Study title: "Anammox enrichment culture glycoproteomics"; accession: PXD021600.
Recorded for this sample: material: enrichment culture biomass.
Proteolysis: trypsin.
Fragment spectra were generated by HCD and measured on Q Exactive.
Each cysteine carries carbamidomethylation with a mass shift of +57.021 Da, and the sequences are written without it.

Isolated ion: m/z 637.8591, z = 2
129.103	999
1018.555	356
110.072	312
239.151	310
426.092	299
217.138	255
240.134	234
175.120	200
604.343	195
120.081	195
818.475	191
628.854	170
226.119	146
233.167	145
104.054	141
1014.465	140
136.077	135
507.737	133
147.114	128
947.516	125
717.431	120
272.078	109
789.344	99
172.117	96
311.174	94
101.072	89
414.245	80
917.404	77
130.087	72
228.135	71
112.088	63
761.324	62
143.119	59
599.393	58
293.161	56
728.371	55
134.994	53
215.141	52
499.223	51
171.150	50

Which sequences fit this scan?
QKAETIAASISR, near certain

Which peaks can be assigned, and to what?
101.07 a1, 112.09 imm(R-NH3), 175.12 y1, 239.15 b2-H2O, 240.13 b2-NH3, 311.17 b3-NH3, 604.34 y6, 628.85 p-H2O^2+, 717.43 y7, 818.48 y8, 947.52 y9, 1018.56 y10

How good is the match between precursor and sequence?
Calc. m/z 637.8568, error +3.6 ppm.

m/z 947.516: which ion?
m/z: 947.516 | Ion: y9 | Description: the last 9 residues (ETIAASISR), charge 1+

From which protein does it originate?
Asl1-like glycosyl hydrolase catalytic domain-containing protein (KsCSTR_38890, Q1PUP1, Kuenenia stuttgartiensis), residues 735 to 746 (other genes whose proteins hold it: 1).